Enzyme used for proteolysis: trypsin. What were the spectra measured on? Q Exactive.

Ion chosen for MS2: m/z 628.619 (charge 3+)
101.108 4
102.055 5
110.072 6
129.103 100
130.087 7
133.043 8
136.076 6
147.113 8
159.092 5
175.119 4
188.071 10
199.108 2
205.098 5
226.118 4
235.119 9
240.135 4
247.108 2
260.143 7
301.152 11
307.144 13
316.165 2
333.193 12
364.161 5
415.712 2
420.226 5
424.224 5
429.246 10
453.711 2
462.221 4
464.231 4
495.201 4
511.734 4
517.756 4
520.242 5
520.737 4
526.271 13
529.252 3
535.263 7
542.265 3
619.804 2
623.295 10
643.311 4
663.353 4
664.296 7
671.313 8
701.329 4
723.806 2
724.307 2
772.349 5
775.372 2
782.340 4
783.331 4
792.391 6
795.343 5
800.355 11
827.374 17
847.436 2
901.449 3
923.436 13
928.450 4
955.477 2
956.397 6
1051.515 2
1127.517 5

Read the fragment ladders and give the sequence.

Neutral precursor mass: 1882.835 Da, from m/z 628.619 at charge 3+.

y ladder (C-terminus first), start = water + proton (19.018):
y1 147.113: +128.095 = K
y2 307.144: +160.031 = C(+57.02)
y3 420.226: +113.082 = L/I
y4 535.263: +115.037 = D
y5 664.296: +129.033 = E
y6 827.374: +163.078 = Y
y7 956.397: +129.023 = E
Final y -> MH+: 927.45 = a stretch that the mass alone does not identify

b ladder, read from the N-terminal end, beginning with a proton (1.007):
b? 542.265: +541.258 = a stretch that the mass alone does not identify
b? 671.313: +129.048 = E
b? 800.355: +129.042 = E
b? 928.450: +128.095 = K

These steps get as far as {541.258}EEKEYEDLC[+57.0215]K, leaving the gaps open. Read L as L or I.

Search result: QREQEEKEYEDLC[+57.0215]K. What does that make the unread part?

541.258 = QREQ (calculated 541.261)
The whole peptide comes to 1882.837 Da, against 1882.835 measured.

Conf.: 99%
Fragment annotation: [(101.108, "Imm-K"), (102.055, "Imm-E"), (129.103, "y1-H2O"), (130.087, "y1-NH3"), (133.043, "Imm-C(cam)"), (136.076, "Imm-Y"), (147.113, "y1"), (307.144, "y2"), (420.226, "y3"), (520.242, "b8-H2O²⁺"), (520.737, "b8-NH3²⁺"), (529.252, "b8²⁺"), (535.263, "y4"), (542.265, "b4"), (664.296, "y5"), (671.313, "b5"), (723.806, "b11-H2O²⁺"), (724.307, "b11-NH3²⁺"), (782.340, "b6-H2O"), (783.331, "b6-NH3"), (800.355, "b6"), (827.374, "y6"), (928.450, "b7"), (956.397, "y7")]